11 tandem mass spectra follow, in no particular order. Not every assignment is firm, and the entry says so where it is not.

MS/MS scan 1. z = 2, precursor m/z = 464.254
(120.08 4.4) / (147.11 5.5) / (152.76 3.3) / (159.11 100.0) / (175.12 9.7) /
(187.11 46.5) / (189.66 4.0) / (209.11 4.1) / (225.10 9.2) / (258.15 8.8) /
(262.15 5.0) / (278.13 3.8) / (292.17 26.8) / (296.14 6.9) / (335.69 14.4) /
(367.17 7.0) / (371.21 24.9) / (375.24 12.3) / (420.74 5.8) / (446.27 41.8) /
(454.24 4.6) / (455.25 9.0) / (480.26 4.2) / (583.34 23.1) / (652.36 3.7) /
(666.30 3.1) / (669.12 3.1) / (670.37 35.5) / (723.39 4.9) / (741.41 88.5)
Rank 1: SVASHAISR (0.99)
Ion assignments: [(159.11, "a2"), (741.41, "y7"), (187.11, "b2"), (446.27, "y4"), (670.37, "y6"), (292.17, "y5++"), (371.21, "y7++"), (583.34, "y5"), (335.69, "y6++"), (375.24, "y3"), (175.12, "y1"), (225.10, "internal-SH"), (455.25, "parent-H2O++"), (258.15, "b3"), (367.17, "internal-ASHA"), (296.14, "internal-ASH"), (420.74, "y8++"), (262.15, "y2"), (723.39, "y7-H2O"), (209.11, "internal-HA"), (278.13, "internal-ASH-H2O"), (652.36, "y6-H2O")]

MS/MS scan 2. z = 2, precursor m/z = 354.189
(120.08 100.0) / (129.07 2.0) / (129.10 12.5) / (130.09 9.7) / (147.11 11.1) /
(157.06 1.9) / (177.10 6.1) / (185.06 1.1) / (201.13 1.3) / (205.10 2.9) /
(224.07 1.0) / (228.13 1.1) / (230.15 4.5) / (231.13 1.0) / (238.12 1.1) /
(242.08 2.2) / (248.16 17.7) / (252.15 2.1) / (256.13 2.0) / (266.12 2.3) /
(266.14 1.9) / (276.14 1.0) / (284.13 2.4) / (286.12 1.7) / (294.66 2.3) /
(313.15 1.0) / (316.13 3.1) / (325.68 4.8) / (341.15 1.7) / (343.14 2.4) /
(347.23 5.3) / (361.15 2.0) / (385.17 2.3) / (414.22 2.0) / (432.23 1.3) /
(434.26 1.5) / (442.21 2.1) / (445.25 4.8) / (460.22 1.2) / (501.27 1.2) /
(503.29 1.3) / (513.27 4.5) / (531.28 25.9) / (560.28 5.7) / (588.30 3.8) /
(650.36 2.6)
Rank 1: GFS[-18.0106]SVTK (0.85); alternatively GFSS[-18.0106]VTK (0.05)
Positional isomers that this scan does not fully resolve.
Ion assignments under the best match: [(120.08, "immonium F"), (248.16, "y2"), (129.10, "y1-H2O"), (147.11, "y1"), (130.09, "y1-NH3"), (177.10, "a2"), (347.23, "y3"), (325.68, "y6++"), (230.15, "y2-H2O"), (205.10, "b2"), (650.36, "y6"), (343.14, "b4-H2O"), (252.15, "y5++"), (442.21, "b5-H2O"), (256.13, "internal-S[-18.0106]SV"), (129.07, "internal-S[-18.0106]S-CO"), (361.15, "b4"), (157.06, "internal-S[-18.0106]S"), (434.26, "y4"), (432.23, "a5"), (201.13, "internal-VT"), (503.29, "y5"), (460.22, "b5"), (238.12, "internal-S[-18.0106]SV-H2O"), (231.13, "y2-NH3")]

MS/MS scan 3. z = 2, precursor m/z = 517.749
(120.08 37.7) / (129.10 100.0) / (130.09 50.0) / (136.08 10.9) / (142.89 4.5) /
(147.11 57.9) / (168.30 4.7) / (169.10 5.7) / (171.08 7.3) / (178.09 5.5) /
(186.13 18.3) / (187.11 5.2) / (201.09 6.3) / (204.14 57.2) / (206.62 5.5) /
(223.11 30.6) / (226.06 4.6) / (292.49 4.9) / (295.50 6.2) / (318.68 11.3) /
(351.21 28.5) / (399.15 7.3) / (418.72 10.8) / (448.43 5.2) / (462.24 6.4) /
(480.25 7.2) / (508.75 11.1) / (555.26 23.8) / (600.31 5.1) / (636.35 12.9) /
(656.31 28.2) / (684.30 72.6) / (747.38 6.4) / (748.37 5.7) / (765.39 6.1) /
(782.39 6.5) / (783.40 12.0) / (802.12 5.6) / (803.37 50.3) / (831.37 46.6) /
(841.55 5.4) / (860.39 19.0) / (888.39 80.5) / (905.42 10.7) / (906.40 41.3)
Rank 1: [-18.0106]-ESAEREFGK (0.75)
Ion assignments: [(129.10, "y1-H2O"), (888.39, "b8"), (684.30, "b6"), (147.11, "y1"), (204.14, "y2"), (803.37, "a7"), (130.09, "y1-NH3"), (831.37, "b7"), (120.08, "immonium F"), (351.21, "y3"), (656.31, "a6"), (555.26, "b5"), (860.39, "a8"), (186.13, "y2-H2O"), (636.35, "y5"), (318.68, "y5++"), (508.75, "parent-H2O++"), (418.72, "y7++"), (171.08, "a2"), (399.15, "b4"), (480.25, "y4"), (747.38, "y6-H2O"), (462.24, "y8++"), (201.09, "internal-AE"), (765.39, "y6"), (748.37, "y6-NH3"), (187.11, "y2-NH3")]

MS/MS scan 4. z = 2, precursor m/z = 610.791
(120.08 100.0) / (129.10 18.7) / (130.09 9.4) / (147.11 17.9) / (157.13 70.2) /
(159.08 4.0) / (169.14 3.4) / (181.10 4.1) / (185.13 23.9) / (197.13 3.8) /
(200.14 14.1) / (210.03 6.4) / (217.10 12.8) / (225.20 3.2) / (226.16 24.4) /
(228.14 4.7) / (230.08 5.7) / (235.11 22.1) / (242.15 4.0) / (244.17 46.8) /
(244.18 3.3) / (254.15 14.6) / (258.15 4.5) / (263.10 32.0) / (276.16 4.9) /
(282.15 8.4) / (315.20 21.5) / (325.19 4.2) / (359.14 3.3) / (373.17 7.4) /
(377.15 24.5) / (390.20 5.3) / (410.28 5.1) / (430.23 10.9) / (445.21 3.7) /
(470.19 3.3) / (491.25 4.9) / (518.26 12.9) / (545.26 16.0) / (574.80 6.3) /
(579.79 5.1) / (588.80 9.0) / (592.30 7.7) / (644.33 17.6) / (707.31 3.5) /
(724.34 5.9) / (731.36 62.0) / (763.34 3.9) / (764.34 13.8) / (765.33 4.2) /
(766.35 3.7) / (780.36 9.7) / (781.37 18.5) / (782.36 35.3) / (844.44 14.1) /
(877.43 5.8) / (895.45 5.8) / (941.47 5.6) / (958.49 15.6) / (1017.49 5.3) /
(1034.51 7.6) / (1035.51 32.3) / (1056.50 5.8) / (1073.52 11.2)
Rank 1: FDNLSVDDAPK (0.99)
Ion assignments: [(120.08, "immonium F"), (731.36, "y7"), (244.17, "y2"), (263.10, "b2"), (377.15, "b3"), (226.16, "y2-H2O"), (235.11, "a2"), (315.20, "y3"), (129.10, "y1-H2O"), (147.11, "y1"), (644.33, "y6"), (545.26, "y5"), (958.49, "y9"), (844.44, "y8"), (200.14, "internal-NL-CO"), (1073.52, "y10"), (430.23, "y4"), (130.09, "y1-NH3"), (1056.50, "y10-NH3"), (230.08, "internal-DN"), (941.47, "y9-NH3"), (228.14, "internal-NL"), (359.14, "b3-H2O")]

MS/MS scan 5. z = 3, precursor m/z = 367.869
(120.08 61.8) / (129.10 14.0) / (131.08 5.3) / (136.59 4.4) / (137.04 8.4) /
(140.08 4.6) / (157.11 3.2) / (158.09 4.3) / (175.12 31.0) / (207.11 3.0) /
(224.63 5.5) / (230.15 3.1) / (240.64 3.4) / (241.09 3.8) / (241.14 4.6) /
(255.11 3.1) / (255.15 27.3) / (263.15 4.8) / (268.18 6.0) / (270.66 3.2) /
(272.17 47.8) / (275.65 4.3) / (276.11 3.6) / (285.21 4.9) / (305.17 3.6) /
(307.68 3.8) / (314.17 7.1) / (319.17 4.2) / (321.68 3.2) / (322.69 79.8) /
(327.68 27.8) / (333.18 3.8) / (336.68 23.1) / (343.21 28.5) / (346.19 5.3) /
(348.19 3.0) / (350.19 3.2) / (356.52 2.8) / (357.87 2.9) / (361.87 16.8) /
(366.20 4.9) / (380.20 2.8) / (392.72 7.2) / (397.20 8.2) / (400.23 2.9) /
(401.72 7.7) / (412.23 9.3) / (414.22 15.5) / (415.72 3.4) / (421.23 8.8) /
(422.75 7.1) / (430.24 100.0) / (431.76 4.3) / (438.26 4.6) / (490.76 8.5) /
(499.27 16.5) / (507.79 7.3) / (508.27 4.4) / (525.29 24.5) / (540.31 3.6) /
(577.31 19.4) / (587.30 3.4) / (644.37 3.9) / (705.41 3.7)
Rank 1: SH[+15.9949]RKFSAPR (0.90)
Ion assignments: [(430.24, "y4"), (120.08, "immonium F"), (272.17, "y2"), (175.12, "y1"), (343.21, "y3"), (327.68, "b5-H2O++"), (255.15, "y2-NH3"), (525.29, "b4"), (336.68, "b5++"), (577.31, "y5"), (361.87, "parent-H2O+++"), (499.27, "y8-NH3++"), (412.23, "y4-H2O"), (397.20, "b3"), (507.79, "y8++"), (422.75, "y7-NH3++"), (285.21, "internal-RK"), (263.15, "b4++"), (438.26, "internal-H[+15.9949]RK"), (136.59, "y2++"), (508.27, "b4-NH3"), (158.09, "y1-NH3"), (241.09, "b2"), (705.41, "y6"), (415.72, "b7++"), (157.11, "y1-H2O"), (207.11, "y4-NH3++"), (380.20, "b6++")]

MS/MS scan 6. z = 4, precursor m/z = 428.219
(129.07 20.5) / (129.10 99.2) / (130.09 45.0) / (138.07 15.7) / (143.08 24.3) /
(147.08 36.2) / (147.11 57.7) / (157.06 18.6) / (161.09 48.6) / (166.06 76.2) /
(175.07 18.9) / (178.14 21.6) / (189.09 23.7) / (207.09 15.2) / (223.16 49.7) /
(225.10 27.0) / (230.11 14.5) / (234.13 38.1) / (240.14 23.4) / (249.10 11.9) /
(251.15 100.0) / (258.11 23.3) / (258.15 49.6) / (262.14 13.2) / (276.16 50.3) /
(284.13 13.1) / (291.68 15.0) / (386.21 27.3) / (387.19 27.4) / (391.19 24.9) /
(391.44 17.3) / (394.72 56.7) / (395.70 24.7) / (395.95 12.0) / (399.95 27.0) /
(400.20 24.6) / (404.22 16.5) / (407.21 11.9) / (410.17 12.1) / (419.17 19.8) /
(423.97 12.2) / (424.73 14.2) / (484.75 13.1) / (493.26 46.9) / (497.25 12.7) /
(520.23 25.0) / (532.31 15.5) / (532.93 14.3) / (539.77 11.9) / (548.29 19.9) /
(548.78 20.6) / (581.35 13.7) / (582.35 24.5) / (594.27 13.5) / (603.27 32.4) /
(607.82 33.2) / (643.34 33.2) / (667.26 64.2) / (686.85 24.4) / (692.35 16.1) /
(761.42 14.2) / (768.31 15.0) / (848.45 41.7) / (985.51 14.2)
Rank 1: LHSSATQHSTQKQEK (0.99)
Ion assignments: [(251.15, "b2"), (129.10, "y1-H2O"), (147.11, "y1"), (276.16, "y2"), (223.16, "a2"), (258.15, "y2-H2O"), (161.09, "internal-ST-CO"), (493.26, "y8++"), (130.09, "y1-NH3"), (848.45, "y7"), (147.08, "internal-SS-CO"), (607.82, "y10++"), (643.34, "y11++"), (387.19, "y3-NH3"), (386.21, "y3-H2O"), (225.10, "internal-HS"), (399.95, "y14++++"), (400.20, "y14++++ isotope"), (686.85, "y12++"), (189.09, "internal-ST"), (258.11, "internal-QE"), (548.78, "y9-NH3++"), (548.29, "y9-H2O++"), (175.07, "internal-SS"), (157.06, "internal-SS-H2O"), (404.22, "y3"), (532.31, "y4"), (207.09, "internal-HS-H2O"), (230.11, "internal-TQ"), (532.93, "y14+++"), (424.73, "y7++"), (761.42, "y6"), (985.51, "y8"), (423.97, "parent-NH3++++"), (407.21, "b4-H2O")]

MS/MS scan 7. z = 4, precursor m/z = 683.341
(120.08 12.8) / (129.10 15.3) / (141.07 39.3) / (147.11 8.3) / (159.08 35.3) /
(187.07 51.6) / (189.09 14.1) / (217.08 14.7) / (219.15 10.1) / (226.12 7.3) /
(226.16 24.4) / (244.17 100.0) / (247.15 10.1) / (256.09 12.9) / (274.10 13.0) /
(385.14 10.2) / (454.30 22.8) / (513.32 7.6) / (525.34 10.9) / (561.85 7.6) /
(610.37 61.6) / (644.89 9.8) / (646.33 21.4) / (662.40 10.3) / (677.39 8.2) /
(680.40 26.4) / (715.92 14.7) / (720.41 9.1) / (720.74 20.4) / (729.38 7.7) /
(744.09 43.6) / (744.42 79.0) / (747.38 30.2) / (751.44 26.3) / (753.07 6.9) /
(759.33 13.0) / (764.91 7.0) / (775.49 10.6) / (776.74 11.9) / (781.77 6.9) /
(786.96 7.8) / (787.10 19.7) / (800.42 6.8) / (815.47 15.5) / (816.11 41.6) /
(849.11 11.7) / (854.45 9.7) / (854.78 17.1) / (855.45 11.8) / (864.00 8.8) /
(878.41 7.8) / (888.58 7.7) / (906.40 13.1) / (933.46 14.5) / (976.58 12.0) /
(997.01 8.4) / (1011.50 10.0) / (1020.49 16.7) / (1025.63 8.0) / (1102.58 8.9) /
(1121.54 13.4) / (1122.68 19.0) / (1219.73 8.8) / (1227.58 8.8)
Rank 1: ADSEAERFPGAAAAS[+79.9663]PPHLLHAPLPK (0.98)
Ion assignments: [(244.17, "y2"), (610.37, "y11++"), (187.07, "b2"), (159.08, "a2"), (680.40, "y13-H3PO4++"), (751.44, "y15-H3PO4++"), (226.16, "y2-H2O"), (454.30, "y4"), (1122.68, "y10"), (815.47, "y17-H3PO4++"), (129.10, "y1-H2O"), (715.92, "y14-H3PO4++"), (217.08, "internal-SE"), (189.09, "internal-SE-CO"), (906.40, "b8"), (274.10, "b3"), (759.33, "b7"), (256.09, "b3-H2O"), (120.08, "immonium F"), (776.74, "y22+++"), (855.45, "y17-H2O++"), (525.34, "y5"), (775.49, "y7"), (662.40, "y6"), (385.14, "b4-H2O"), (644.89, "y12-H3PO4++"), (1219.73, "y11"), (864.00, "y18-H3PO4++"), (147.11, "y1"), (1025.63, "y9"), (786.96, "y16-H3PO4++"), (878.41, "a8"), (888.58, "y8"), (561.85, "y10++"), (513.32, "y9++"), (226.12, "internal-PGA"), (764.91, "y14++"), (753.07, "y21+++")]

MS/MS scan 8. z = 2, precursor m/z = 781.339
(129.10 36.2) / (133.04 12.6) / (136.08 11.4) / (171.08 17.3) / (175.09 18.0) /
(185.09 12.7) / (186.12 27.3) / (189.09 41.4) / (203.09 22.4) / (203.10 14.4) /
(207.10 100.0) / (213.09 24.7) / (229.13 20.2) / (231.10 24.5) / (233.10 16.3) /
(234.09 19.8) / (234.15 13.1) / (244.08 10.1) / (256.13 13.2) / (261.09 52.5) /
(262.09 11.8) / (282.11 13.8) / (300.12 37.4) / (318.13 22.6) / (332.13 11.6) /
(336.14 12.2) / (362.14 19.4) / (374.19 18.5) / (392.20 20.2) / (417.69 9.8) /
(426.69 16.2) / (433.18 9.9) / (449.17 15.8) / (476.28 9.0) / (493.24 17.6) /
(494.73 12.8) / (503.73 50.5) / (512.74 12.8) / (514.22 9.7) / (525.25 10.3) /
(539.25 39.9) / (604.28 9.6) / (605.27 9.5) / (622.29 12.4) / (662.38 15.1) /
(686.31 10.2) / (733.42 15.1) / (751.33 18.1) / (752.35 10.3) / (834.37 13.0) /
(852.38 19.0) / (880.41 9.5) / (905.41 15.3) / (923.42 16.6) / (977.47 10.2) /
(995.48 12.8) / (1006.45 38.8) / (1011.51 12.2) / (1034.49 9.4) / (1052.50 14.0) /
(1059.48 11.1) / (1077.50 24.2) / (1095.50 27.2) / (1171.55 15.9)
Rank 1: [+43.0058]-GKYTEETATAMETS (0.80); alternatively GK[+43.0058]YTEETATAMETS (0.10)
Positional isomers that this scan does not fully resolve.
Ion assignments under the best match: [(207.10, "y2"), (261.09, "internal-ME"), (503.73, "b9-H2O++"), (189.09, "y2-H2O"), (539.25, "b10-H2O++"), (1006.45, "b9-H2O"), (1095.50, "b10"), (213.09, "internal-TE-H2O"), (231.10, "internal-TE"), (1077.50, "b10-H2O"), (318.13, "y3-H2O"), (203.09, "internal-AM"), (392.20, "b3"), (229.13, "b2"), (362.14, "internal-MET"), (852.38, "b7"), (374.19, "b3-H2O"), (751.33, "b6"), (175.09, "internal-AM-CO"), (493.24, "b4"), (923.42, "b8"), (233.10, "internal-ME-CO"), (426.69, "b7++"), (449.17, "y4-H2O"), (905.41, "b8-H2O"), (203.10, "internal-TE-CO"), (834.37, "b7-H2O"), (512.74, "b9++"), (622.29, "b5"), (336.14, "y3"), (332.13, "internal-AME"), (136.08, "immonium Y"), (433.18, "internal-TAME"), (417.69, "b7-H2O++"), (604.28, "b5-H2O"), (605.27, "b5-NH3")]

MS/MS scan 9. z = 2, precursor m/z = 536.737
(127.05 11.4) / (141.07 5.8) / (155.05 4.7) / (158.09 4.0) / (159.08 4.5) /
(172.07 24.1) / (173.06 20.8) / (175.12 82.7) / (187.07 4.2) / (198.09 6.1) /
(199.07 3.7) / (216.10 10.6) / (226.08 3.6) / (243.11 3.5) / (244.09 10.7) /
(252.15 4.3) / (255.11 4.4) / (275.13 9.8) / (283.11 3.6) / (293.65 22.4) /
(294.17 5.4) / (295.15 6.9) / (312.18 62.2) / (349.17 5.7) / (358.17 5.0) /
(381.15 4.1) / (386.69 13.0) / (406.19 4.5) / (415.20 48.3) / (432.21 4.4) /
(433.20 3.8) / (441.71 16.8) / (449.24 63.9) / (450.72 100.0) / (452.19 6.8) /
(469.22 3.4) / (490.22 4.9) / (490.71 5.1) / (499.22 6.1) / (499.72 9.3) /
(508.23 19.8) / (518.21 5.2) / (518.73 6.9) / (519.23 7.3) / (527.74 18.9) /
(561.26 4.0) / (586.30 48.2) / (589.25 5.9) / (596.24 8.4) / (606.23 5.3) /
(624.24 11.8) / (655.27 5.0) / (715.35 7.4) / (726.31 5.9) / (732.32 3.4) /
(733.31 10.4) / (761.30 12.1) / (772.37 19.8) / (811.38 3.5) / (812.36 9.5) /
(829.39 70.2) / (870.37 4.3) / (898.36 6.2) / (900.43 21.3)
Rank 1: GN[+0.9840]AGGEHHHR (0.99)
Ion assignments: [(450.72, "y8++"), (175.12, "y1"), (829.39, "y7"), (449.24, "y3"), (312.18, "y2"), (415.20, "y7++"), (586.30, "y4"), (900.43, "y8"), (173.06, "b2"), (508.23, "y9++"), (772.37, "y6"), (527.74, "parent-H2O++"), (441.71, "y8-H2O++"), (386.69, "y6++"), (761.30, "b8"), (624.24, "b7"), (244.09, "b3"), (216.10, "a3"), (733.31, "a8"), (275.13, "internal-HH"), (812.36, "y7-NH3"), (499.72, "y9-NH3++"), (596.24, "a7"), (295.15, "y2-NH3"), (898.36, "b9"), (499.22, "y9-H2O++"), (349.17, "y5-H2O++"), (294.17, "y2-H2O"), (606.23, "b7-H2O"), (358.17, "y5++"), (155.05, "b2-H2O"), (406.19, "y7-H2O++"), (159.08, "internal-N[+0.9840]A-CO"), (432.21, "y3-NH3"), (870.37, "a9"), (187.07, "internal-N[+0.9840]A"), (381.15, "b8++"), (158.09, "y1-NH3"), (226.08, "b3-H2O"), (283.11, "b4-H2O"), (811.38, "y7-H2O")]

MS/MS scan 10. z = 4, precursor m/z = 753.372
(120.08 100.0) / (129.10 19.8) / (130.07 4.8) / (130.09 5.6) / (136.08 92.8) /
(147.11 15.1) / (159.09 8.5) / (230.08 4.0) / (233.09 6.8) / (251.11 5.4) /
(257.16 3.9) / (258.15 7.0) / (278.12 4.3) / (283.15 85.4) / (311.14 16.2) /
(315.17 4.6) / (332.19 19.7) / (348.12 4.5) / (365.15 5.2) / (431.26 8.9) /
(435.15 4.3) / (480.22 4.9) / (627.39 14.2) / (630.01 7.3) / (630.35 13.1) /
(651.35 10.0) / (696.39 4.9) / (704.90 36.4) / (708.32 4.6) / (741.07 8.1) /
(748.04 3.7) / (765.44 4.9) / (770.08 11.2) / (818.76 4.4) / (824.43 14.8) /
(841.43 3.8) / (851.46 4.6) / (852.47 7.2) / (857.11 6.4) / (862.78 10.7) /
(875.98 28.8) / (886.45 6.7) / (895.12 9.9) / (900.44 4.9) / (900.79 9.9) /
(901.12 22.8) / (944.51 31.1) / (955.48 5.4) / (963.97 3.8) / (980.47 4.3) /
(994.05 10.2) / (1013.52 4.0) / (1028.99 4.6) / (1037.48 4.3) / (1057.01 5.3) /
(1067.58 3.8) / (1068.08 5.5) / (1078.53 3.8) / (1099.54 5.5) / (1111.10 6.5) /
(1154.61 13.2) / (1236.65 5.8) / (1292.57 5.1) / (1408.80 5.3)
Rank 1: FYN[+0.9840]NYSSFVHGGLDAPNRETLPVVGQK (0.50); alternatively FYNN[+0.9840]YSSFVHGGLDAPNRETLPVVGQK (0.45)
Positional isomers that this scan does not fully resolve.
Ion assignments under the best match: [(120.08, "immonium F"), (136.08, "immonium Y"), (283.15, "a2"), (704.90, "y13++"), (944.51, "y18++"), (875.98, "y17++"), (901.12, "y25+++ isotope"), (129.10, "y1-H2O"), (332.19, "y3"), (311.14, "b2"), (147.11, "y1"), (824.43, "y23+++"), (627.39, "y6"), (1154.61, "y22++"), (630.35, "y18+++ isotope"), (770.08, "y22+++"), (994.05, "y19++"), (900.79, "y25+++"), (431.26, "y4"), (741.07, "y21+++"), (630.01, "y18+++"), (258.15, "y2-NH3"), (233.09, "internal-YS-H2O"), (1111.10, "y21++"), (130.09, "y1-NH3"), (1068.08, "y20++ isotope"), (251.11, "internal-YS"), (1408.80, "y13"), (365.15, "internal-NYS"), (696.39, "y13-NH3++"), (315.17, "y3-NH3"), (278.12, "internal-NY"), (230.08, "internal-N[+0.9840]N"), (257.16, "y2-H2O"), (1067.58, "y20++")]

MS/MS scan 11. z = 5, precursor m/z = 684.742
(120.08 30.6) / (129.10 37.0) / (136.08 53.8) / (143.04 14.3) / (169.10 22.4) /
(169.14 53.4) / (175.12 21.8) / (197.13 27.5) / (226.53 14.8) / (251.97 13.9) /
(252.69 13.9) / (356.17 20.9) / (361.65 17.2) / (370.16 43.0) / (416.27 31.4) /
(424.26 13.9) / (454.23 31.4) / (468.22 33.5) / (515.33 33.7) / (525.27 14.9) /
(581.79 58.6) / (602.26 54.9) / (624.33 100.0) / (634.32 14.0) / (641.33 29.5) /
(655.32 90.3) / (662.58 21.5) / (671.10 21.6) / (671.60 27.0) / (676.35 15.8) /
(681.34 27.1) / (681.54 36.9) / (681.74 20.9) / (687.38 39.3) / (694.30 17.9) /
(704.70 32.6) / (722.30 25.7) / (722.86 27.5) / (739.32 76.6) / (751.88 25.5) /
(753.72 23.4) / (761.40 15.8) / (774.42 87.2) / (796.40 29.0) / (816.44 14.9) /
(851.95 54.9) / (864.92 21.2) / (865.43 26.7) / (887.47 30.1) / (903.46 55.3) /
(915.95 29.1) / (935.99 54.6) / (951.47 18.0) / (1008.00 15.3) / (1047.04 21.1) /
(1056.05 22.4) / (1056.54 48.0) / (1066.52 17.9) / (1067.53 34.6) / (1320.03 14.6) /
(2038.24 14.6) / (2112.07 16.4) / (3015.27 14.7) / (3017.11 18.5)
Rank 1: [+43.0058]-RGSEEHPVINFPLATHFSYKYESGDVLQR (0.75)
Ion assignments: [(655.32, "b11++"), (774.42, "y7"), (739.32, "b6"), (581.79, "b10++"), (903.46, "y8"), (602.26, "b5"), (136.08, "immonium Y"), (169.14, "internal-PV-CO"), (1056.54, "y18++ isotope"), (370.16, "b6++"), (687.38, "y6"), (681.54, "parent-NH3^5 isotope"), (515.33, "y4"), (468.22, "b8++"), (416.27, "y3"), (120.08, "immonium F"), (796.40, "y13++"), (197.13, "internal-PV"), (722.86, "y12++"), (681.34, "parent-NH3^5"), (865.43, "y14++ isotope"), (722.30, "b6-NH3"), (751.88, "b13-NH3++"), (1056.05, "y18++"), (175.12, "y1"), (864.92, "y14++"), (1047.04, "y18-H2O++"), (681.74, "parent-NH3^5 2nd isotope"), (1066.52, "y9"), (361.65, "b6-NH3++"), (634.32, "y16+++"), (424.26, "internal-PVIN")]

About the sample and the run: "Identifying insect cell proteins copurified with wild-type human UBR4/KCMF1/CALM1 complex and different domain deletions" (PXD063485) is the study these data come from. Species sampled: Trichoplusia ni. Experimental condition: strain: High Five cells; material: purified recombinant human UBR4/KCMF1/CALM1 complex with copurified insect proteins; extract: HisTrap affinity and size-exclusion purification. Digestion: trypsin. Fragment spectra were generated by HCD and measured on Orbitrap Exploris 480.